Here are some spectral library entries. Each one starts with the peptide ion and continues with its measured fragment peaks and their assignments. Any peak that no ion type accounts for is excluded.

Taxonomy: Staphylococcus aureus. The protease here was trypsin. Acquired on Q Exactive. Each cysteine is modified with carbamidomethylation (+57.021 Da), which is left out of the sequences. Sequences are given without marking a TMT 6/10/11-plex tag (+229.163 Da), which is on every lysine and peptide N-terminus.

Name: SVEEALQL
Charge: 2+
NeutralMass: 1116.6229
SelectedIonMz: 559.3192
mz: [101.071, 102.055, 132.102, 157.134, 185.129, 230.170, 242.150, 260.161, 317.202, 356.219, 388.276, 416.271, 517.318, 545.314, 646.361, 656.346, 674.356, 717.398, 727.383, 745.393, 830.485, 858.477]
y: [157, 73, 70, 27, 16, 113, 344, 43, 62, 12, 32, 110, 27, 245, 113, 14, 922, 166, 35, 1000, 46, 140]
label: ["Q immonium", "E immonium", "y1+", "int AL-CO", "int AL", "tag ion", "y2-H2O+", "y2+", "b1+", "y3-NH3+", "a2+", "b2+", "a3+", "b3+", "a4+", "b4-H2O+", "b4+", "a5+", "b5-H2O+", "b5+", "a6+", "b6+"]
How sure: confident, 99%

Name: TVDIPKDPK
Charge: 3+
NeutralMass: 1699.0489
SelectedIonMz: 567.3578
mz: [230.170, 303.223, 331.218, 376.275, 402.292, 430.286, 455.317, 545.313, 570.344, 588.355, 630.405, 658.397, 683.428, 755.452, 1042.666, 1084.714, 1112.709, 1155.749, 1227.734, 1270.776]
y: [622, 62, 146, 115, 32, 88, 28, 918, 229, 54, 32, 272, 194, 18, 407, 22, 54, 403, 1000, 51]
label: ["tag ion", "a1+", "b1+", "y1+", "a2+", "b2+", "y2-H2O+", "b3+", "y3-H2O+", "y3+", "a4+", "b4+", "int DIPK", "b5+", "y5+", "a6+", "b6+", "y6+", "b7+", "y7+"]
How sure: confident, 99%